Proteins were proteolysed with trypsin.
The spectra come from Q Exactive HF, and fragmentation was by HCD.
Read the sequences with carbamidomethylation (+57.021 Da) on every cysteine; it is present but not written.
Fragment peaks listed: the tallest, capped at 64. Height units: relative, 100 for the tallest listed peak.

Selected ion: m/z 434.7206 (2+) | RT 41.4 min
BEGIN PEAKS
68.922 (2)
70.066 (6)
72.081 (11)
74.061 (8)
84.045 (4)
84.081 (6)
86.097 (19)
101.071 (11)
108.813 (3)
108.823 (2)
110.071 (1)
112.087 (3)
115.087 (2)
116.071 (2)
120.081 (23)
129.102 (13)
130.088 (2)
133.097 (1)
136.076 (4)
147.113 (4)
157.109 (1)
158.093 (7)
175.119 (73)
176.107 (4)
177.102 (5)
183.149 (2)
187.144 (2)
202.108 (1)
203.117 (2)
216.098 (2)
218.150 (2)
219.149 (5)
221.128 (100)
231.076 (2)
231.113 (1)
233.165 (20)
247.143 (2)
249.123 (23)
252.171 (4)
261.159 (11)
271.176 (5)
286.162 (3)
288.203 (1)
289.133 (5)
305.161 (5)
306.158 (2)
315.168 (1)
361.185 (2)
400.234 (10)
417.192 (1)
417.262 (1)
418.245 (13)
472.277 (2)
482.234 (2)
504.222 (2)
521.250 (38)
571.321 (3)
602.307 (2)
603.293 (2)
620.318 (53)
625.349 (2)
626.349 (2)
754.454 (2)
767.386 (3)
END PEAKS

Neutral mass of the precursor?
That works out to 867.427 Da: (m/z − 1.00728) × 2.

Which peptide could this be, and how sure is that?
TFVSQMR
Estimated probability: 99%
Other candidates: none found

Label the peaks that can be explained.
V immonium at 72.08 | a1 at 74.06 | Q-NH3 immonium at 84.05 | Q immonium at 101.07 | R-NH3 immonium at 112.09 | F immonium at 120.08 | y1-H2O at 157.11 | y1-NH3 at 158.09 | y1 at 175.12 | SQ internal at 216.10 | FV-CO internal at 219.15 | a2 at 221.13 | b2-H2O at 231.11 | FV internal at 247.14 | b2 at 249.12 | y2-NH3 at 289.13 | y2 at 306.16 | VSQ internal at 315.17 | y3-NH3 at 417.19 | y4-NH3 at 504.22 | y4 at 521.25 | y5-H2O at 602.31 | y5-NH3 at 603.29 | y5 at 620.32 | y6 at 767.39

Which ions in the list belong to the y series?
y1, y2, y4, y5 and y6.

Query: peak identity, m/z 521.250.
The peak at m/z 521.250 comes from y4, that is, the last 4 residues (SQMR), charge 1+.

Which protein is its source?
Dipeptidase (PBR_2039, D8DWK5), residues 337 to 343.

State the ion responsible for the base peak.
The peak at m/z 221.128 is the ion a2, which here means the first 2 residues (TF), charge 1+, minus CO.